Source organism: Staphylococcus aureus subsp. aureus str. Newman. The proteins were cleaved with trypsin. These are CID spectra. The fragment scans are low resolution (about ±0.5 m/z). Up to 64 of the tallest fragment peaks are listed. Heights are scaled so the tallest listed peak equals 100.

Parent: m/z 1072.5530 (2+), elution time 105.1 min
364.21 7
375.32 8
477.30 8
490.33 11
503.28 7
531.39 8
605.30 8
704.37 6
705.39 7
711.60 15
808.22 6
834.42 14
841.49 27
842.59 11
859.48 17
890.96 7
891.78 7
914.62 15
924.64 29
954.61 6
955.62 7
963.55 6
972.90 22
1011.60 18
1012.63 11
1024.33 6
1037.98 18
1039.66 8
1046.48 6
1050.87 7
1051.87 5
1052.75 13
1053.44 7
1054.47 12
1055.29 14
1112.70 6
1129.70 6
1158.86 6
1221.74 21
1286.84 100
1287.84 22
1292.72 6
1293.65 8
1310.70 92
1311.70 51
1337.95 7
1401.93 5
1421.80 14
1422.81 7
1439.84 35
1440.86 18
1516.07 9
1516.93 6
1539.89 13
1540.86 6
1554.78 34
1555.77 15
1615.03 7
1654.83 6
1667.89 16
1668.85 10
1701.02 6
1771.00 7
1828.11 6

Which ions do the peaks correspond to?
375.32 is y3, 490.33 is y4, 605.30 is y5, 704.37 is y6, 841.49 is y7, 954.61 is y8, 1011.60 is y9, 1112.70 is y10, 1310.70 is y12, 1439.84 is y13, 1554.78 is y14, 1667.89 is y15, 890.96 is y16^2+, 972.90 is y17^2+, 364.21 is b3, 477.30 is b4, 705.39 is b6, 834.42 is b7, 1539.89 is b14, 1654.83 is b15, 1292.72 is y12-H2O, 1293.65 is y12-NH3, 1421.80 is y13-H2O, 711.60 is y13-H2O^2+, 963.55 is y17-H2O^2+, 842.59 is y7 iso1, 1012.63 is y9 iso1, 1311.70 is y12 iso1, 1540.86 is b14 iso1, 1555.77 is y14 iso1, 1668.85 is y15 iso1

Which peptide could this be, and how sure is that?
SIYILDEPTTGLHVDDISR
Confidence: good, 90%
Not ruled out: nothing close

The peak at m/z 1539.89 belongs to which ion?
The m/z 1539.89 peak is b14, meaning the first 14 residues (SIYILDEPTTGLHV), charge 1+.